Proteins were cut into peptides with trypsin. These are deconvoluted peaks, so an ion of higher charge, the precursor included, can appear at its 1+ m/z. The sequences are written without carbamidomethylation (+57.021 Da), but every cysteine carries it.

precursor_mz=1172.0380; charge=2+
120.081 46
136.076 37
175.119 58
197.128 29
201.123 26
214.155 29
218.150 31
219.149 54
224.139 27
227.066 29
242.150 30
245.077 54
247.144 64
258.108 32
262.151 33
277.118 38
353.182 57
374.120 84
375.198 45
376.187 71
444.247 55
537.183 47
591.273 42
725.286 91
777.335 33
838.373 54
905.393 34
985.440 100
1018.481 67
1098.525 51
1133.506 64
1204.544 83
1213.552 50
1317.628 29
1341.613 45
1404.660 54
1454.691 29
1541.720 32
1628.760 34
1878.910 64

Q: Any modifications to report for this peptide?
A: Modifications to report: none.

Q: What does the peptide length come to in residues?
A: 20 residues long.

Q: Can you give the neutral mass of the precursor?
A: Computed: 2342.061 Da. Method: (m/z − 1.00728) × 2.

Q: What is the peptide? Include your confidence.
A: QLQETDSSLQDIFLSCSESR, almost certain

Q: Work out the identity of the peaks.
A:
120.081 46 Imm-F
136.076 37 ?
175.119 58 y1
197.128 29 ?
201.123 26 ?
214.155 29 a2
218.150 31 ?
219.149 54 ?
224.139 27 b2-H2O
227.066 29 ?
242.150 30 b2
245.077 54 ?
247.144 64 ?
258.108 32 ?
262.151 33 y2
277.118 38 ?
353.182 57 b3-NH3
374.120 84 ?
375.198 45 ?
376.187 71 internal-DIF
444.247 55 ?
537.183 47 ?
591.273 42 ?
725.286 91 y6
777.335 33 ?
838.373 54 y7
905.393 34 ?
985.440 100 y8
1018.481 67 ?
1098.525 51 y9
1133.506 64 ?
1204.544 83 ?
1213.552 50 y10
1317.628 29 ?
1341.613 45 y11
1404.660 54 ?
1454.691 29 y12
1541.720 32 y13
1628.760 34 y14
1878.910 64 ?

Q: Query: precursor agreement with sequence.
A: The mass error is -3.5 ppm, as the calculated m/z is 1172.0421.

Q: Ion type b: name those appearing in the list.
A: b2.

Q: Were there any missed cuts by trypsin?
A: None.